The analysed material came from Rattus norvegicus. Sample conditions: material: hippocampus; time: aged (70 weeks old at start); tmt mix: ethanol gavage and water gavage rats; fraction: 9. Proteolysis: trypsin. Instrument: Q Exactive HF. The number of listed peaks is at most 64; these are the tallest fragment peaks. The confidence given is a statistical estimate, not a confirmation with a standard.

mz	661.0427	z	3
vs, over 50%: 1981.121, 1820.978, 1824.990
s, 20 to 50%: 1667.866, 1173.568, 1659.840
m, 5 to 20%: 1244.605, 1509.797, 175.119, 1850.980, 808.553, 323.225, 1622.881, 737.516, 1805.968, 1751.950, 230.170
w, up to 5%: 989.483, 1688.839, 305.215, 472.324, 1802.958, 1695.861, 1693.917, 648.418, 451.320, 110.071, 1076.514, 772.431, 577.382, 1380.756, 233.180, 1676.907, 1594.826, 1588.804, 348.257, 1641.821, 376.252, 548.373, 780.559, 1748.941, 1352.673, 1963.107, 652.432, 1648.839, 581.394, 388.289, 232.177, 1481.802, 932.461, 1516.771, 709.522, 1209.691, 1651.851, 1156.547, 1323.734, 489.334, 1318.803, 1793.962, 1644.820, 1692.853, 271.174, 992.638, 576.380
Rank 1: (+304.21)-K(+304.21)APSGC(+57.02)GGGELALR (prob. 99%)
PTMs: a TMTpro tag on the N-terminus, a TMTpro tag on K1 and carbamidomethylation on C6 | Molecular formula: C72[13C]14H147N21[15N]4O25S | Error: -0.5 ppm | Bond coverage: 12 of 13 | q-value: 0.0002 | Protein's organism: Rattus norvegicus | Neutral mass: 1980.106 Da
Identified fragments:
prec 1981.121
y12 1173.568
y13 1244.605
b10 1509.797
y1 175.119
b2 808.553
b11 1622.881
b1 737.516
y10 989.483
whole tag 305.215
y4 472.324
b12 1693.917
y11 1076.514
y8 772.431
b9 1380.756
b12-17 1676.907
a2 780.559
a10 1481.802
y9 932.461
a1 709.522
b6 1209.691
y12-17 1156.547
b8 1323.734
y2-17 271.174
b4 992.638